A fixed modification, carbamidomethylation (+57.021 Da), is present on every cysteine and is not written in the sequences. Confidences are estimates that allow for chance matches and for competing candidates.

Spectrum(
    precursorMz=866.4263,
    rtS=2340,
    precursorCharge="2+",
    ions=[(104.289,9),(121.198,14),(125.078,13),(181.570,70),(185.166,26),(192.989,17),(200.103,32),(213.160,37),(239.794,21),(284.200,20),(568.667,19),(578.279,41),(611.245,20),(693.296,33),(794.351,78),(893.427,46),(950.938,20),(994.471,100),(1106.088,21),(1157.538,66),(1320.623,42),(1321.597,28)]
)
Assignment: VLAQYYTVTDEHHR
ID confidence: 0.99
Close rivals: none close
PTMs: none | Molecular formula: C77H114N22O24 | Mass error: +0.2 ppm | Cleavages seen: 8 of 13 | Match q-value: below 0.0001 | Protein match: Cell growth-regulating nucleolar protein (LYAR, Q9NX58) | Position in protein: 336-349 | Taxon: Homo sapiens | Observed mass: 1730.838 Da | Residues the ladder does not order: V1-L2, Q4-Y5, E11-R14
Peak annotations: 185.166 a(2), 200.103 AQ internal, 213.160 b(2), 284.200 b(3), 578.279 y(4), 693.296 y(5), 794.351 y(6), 893.427 y(7), 994.471 y(8), 1157.538 y(9)

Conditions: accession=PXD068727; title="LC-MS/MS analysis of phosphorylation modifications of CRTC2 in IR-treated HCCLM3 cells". Derived from Homo sapiens. Conditions of this sample: strain: HCCLM3; material: cells; treatment: ionizing irradiation; extract: CRTC2 pull-down, tryptic digest. Digest: trypsin. Recorded with HCD fragmentation (instrument: Orbitrap Eclipse).